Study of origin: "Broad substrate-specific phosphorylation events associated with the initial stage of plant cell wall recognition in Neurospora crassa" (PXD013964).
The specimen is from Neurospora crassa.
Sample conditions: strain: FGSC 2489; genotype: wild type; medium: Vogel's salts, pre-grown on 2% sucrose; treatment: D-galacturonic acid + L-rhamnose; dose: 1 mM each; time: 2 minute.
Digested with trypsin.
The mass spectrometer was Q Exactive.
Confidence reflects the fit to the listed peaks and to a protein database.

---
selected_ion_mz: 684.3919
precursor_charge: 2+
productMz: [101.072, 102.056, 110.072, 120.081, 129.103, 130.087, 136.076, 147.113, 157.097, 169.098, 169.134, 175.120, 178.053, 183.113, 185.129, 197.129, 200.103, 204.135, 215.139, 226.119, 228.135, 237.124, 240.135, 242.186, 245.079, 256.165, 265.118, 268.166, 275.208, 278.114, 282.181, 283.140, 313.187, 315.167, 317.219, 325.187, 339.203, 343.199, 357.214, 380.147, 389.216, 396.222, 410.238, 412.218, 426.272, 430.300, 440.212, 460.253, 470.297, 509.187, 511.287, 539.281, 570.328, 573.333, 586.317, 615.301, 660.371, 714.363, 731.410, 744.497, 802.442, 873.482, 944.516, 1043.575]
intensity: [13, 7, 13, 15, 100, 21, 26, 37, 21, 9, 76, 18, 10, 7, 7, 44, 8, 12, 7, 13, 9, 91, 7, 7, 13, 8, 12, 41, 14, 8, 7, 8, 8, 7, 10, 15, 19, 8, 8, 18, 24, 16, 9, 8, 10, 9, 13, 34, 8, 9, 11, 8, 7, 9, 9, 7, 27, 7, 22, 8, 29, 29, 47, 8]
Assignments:
147.113 → y1
204.135 → y2
389.216 → y4
460.253 → y5
573.333 → y6
660.371 → y7
731.410 → y8
802.442 → y9
873.482 → y10
944.516 → y11
1043.575 → y12
157.097 → b2
228.135 → b3
325.187 → b4
130.087 → y1-NH3
315.167 → y3-NH3
129.103 → a2
226.119 → int. GAP
268.166 → int. APV
313.187 → int. VAAA
339.203 → int. APVA
343.199 → int. AASI
410.238 → int. PVAAA
101.072 → immonium Q
Candidates:
1. VGAPVAAAASIAGQGK - 90%
Mods: none
Monoisotopic mass: 1366.7569 Da
Precursor error: +9.0 ppm
Intensity explained: 49%
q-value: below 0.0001
Protein match: Pre-mRNA-processing ATP-dependent RNA helicase prp-5 (prp-5, Q7SH33)
Residues the ladder does not order: V1-G2, G13-Q14